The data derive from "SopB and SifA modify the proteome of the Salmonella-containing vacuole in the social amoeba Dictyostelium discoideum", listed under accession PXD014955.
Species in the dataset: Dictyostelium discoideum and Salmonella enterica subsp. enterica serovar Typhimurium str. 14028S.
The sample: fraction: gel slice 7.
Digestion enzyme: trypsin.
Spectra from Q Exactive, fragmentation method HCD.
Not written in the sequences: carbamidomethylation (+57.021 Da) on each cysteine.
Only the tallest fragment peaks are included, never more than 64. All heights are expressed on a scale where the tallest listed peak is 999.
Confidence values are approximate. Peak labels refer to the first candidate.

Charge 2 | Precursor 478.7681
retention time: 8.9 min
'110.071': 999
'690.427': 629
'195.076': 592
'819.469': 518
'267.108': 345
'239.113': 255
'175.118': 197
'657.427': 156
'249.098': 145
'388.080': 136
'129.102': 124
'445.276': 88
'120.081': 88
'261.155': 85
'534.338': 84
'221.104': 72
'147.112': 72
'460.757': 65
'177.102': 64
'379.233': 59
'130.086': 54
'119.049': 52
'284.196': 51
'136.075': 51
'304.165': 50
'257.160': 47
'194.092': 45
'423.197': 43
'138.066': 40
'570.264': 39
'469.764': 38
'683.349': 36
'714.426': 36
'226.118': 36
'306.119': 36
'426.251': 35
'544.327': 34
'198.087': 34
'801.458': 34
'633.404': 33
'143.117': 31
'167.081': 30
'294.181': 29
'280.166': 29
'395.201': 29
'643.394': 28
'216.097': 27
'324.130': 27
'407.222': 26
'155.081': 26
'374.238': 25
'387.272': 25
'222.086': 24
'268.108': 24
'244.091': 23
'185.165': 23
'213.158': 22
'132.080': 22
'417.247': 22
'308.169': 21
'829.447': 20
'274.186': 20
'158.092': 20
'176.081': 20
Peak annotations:
* 110.071 = imm. H
* 120.081 = imm. F
* 158.092 = y(1)-NH3
* 175.118 = y(1)
* 185.165 = int. IV-CO
* 213.158 = int. IV
* 239.113 = a(2)
* 249.098 = b(2)-H2O
* 257.160 = y(2)-NH3
* 267.108 = b(2)
* 274.186 = y(2)
* 304.165 = int. GVF
* 306.119 = b(3)-H2O
* 324.130 = b(3)
* 387.272 = y(3)
* 395.201 = a(4)
* 417.247 = int. GVFI
* 423.197 = b(4)
* 469.764 = prec-H2O^2
* 534.338 = y(4)
* 570.264 = b(5)
* 633.404 = y(5)
* 683.349 = b(6)
* 690.427 = y(6)
* 801.458 = y(7)-H2O
* 819.469 = y(7)
Top hit: HEGVFIVR (secure, 99%)
Modifications: none; Calculated mass: 955.5240 Da; Cleavages seen: 7 of 7; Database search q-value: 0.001; Taxon: Dictyostelium discoideum; Residues whose order the peaks leave open: none